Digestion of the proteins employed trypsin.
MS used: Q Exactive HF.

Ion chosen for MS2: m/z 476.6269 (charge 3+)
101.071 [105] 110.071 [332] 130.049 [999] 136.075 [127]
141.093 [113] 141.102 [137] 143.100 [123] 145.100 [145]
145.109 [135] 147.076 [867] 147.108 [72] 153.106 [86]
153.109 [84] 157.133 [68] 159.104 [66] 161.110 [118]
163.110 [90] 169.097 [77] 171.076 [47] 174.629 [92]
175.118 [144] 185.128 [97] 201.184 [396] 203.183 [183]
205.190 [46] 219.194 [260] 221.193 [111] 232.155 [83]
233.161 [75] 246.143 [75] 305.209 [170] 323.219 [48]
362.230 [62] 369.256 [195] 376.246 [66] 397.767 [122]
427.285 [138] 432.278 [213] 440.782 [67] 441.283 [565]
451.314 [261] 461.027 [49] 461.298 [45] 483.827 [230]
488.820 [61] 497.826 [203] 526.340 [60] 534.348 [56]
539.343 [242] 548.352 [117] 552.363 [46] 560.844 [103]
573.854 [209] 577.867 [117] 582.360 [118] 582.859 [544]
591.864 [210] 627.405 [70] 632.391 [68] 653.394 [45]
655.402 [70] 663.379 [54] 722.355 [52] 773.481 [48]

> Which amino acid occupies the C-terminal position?
Glutamine, i.e. Q.

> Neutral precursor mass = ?
The m/z less the proton mass (1.00728), all multiplied by 3, is 1426.859 Da.

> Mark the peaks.
130.049 y1-NH3, 147.076 y1, 441.283 b3^2, 582.859 b6-H2O^2, 539.343 b5-H2O^2, 432.278 b3-H2O^2, 591.864 b6^2, 497.826 b4^2, 369.256 b1^2, 305.209 cleaved tag, 397.767 b2^2, 548.352 b5^2, 101.071 imm. Q, 246.143 y2, 632.391 b7-H2O^2, 488.820 b4-H2O^2

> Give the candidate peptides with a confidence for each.
(itraq8)-K(itraq8)GSITSVQ [very high]

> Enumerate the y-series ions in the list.
y1 and y2.

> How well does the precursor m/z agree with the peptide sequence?
Theoretical m/z = 476.6274, thus error = -1.1 ppm.

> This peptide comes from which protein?
ATP synthase subunit beta (LOC123182954, A0A3B5Y5K9), residues 376 to 383 (shared; other genes: 8).

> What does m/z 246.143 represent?
The annotation at m/z 246.143 is y2, which stands for the last 2 residues (VQ), charge 1+.